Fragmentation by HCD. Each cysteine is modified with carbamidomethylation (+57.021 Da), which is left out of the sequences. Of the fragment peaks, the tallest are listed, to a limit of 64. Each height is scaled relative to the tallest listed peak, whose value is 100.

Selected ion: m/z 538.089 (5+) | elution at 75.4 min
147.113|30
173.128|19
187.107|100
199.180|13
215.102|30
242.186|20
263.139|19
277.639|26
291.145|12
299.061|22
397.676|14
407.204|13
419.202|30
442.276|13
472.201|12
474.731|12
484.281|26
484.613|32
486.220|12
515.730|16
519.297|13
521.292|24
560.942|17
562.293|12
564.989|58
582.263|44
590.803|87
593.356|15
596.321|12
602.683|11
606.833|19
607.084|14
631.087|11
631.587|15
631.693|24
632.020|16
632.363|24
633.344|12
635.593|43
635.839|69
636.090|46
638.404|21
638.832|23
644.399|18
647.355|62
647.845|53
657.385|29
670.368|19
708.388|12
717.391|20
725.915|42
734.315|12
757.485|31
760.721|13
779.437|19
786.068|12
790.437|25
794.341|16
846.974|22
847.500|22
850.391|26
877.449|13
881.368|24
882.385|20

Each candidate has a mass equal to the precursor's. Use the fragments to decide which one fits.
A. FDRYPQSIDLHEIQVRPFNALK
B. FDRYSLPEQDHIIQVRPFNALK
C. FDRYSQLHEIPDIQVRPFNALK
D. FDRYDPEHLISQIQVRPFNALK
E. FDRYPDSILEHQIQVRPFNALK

Option E. Looking at matched b and y ions, we get 6 for A, 5 for B, 5 for C, 9 for D and 16 for E.

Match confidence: 99%
Fragment annotation:
564.989 y14+++
582.263 b4
725.915 y12++
484.613 y12+++ isotope
147.113 y1
419.202 b3
657.385 y11++
484.281 y12+++
790.437 y13++
631.693 y16+++
881.368 b7
846.974 y14++
242.186 y2-H2O
794.341 b6
593.356 y10++
397.676 b6++
786.068 b19+++
602.683 y15+++